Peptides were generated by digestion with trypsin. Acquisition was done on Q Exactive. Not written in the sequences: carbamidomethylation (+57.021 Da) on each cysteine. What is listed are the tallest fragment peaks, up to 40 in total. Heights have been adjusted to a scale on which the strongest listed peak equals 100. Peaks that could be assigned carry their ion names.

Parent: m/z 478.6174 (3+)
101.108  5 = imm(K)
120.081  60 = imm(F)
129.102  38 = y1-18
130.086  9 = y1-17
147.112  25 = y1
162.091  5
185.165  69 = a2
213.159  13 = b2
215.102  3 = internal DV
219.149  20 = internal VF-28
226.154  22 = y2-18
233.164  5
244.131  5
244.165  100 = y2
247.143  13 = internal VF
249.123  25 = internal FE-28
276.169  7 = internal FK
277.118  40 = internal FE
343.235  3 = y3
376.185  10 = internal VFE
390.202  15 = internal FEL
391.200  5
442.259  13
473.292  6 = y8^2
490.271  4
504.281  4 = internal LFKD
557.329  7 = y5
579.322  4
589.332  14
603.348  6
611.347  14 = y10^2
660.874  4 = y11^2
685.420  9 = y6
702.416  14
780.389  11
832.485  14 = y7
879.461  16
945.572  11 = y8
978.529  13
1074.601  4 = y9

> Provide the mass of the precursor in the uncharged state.
It comes to 1432.830 Da, via (m/z − 1.00728) × 3.

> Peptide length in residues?
Residue count: 12.

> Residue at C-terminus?
That is lysine (K).

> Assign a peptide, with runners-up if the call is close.
IVFELFKDVVPK, 99%

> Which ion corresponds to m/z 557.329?
The peak at m/z 557.329 belongs to y5, i.e. the last 5 residues (DVVPK), charge 1+.